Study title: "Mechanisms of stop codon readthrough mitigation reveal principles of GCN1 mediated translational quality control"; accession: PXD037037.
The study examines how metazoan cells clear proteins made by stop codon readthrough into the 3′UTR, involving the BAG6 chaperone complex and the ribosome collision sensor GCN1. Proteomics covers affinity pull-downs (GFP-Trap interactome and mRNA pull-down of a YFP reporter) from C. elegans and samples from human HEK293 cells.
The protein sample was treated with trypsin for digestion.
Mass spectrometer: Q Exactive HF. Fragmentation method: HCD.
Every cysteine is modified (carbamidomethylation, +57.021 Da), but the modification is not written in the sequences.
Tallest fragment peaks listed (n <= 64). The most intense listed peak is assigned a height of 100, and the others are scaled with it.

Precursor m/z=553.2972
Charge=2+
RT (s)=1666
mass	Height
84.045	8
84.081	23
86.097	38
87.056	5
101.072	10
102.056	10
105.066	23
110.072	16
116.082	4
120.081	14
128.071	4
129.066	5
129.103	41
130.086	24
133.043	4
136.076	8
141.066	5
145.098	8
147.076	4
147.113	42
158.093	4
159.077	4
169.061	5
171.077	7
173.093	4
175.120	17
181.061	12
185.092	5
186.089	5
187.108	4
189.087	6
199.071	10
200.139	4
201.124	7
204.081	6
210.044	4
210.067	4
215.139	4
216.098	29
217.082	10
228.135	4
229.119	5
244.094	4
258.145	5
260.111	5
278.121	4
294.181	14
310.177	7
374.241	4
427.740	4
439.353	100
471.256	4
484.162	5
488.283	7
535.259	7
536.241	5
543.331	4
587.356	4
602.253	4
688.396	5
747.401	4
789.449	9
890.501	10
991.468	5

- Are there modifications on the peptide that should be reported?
  Modifications to report: none.

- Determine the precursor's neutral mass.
  1104.580 Da, obtained as 2 × (m/z − 1.00728).

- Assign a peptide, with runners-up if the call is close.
  SQTTTVNNLK
Posterior probability: 0.99
Close rivals: -

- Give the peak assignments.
  imm. Q-NH3 (84.045), imm. K-NH3 (84.081), imm. L/I (86.097), imm. N (87.056), imm. Q (101.072), y1-H2O (129.103), y1-NH3 (130.086), y1 (147.113), b2-NH3 (199.071), b2 (216.098), y5(2+) (294.181), y3 (374.241), y4-NH3 (471.256), y4 (488.283), y5 (587.356), y6 (688.396), y7 (789.449), y8 (890.501)

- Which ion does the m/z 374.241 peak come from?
  m/z 374.241, ion y3, the last 3 residues (NLK), charge 1+.

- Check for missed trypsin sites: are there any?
  No missed sites.

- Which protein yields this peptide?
  Lipid droplet-regulating VLDL assembly factor AUP1 homolog (F44B9.5, P34426, Caenorhabditis elegans), residues 334 to 343.

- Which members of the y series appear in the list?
  y1, y3, y4, y5, y6, y7 and y8.